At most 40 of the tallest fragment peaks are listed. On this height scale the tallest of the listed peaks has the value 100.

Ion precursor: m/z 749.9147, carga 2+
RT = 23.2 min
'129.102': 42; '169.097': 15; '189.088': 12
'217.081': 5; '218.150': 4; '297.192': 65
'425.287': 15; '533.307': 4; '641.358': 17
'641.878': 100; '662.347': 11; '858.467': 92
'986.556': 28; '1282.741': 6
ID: SEPAKKPVTNTQAK
Reliability: 0.90
Other candidates: nothing close
Molecular formula: C64H111N19O22
Calculated monoisotopic mass: 1497.8151 Da
Precursor mass error: -0.2 ppm
Cleavages seen: 5 of 13
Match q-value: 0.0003
Protein match: Tryptophan 2-monooxygenase (PP_4983, Q88D45)
Measured neutral mass: 1497.815 Da
Order not fixed by the main ion series: S1-E2, P3-K5, P7-V8, T9-Q12, A13-K14
Ions assigned: y2 (218.150); y6 (662.347); y8 (858.467); y9 (986.556); y12 (1282.741); y12 2+ (641.878); b2 (217.081); b6 (641.358); y1-H2O (129.102); a2 (189.088); internal PA (169.097); internal PAK (297.192); internal PAKK (425.287)

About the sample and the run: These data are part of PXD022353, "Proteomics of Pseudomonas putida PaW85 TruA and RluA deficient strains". Sample organism: Pseudomonas putida KT2440. Sample details: strain: PaW85 (KT2440 isogenic); material: whole cells; genotype: truA deletion; medium: M9 glucose + casamino acids; time: mid-log phase. Protein digestion was performed with trypsin. Tandem mass spectra were obtained on LTQ Orbitrap XL.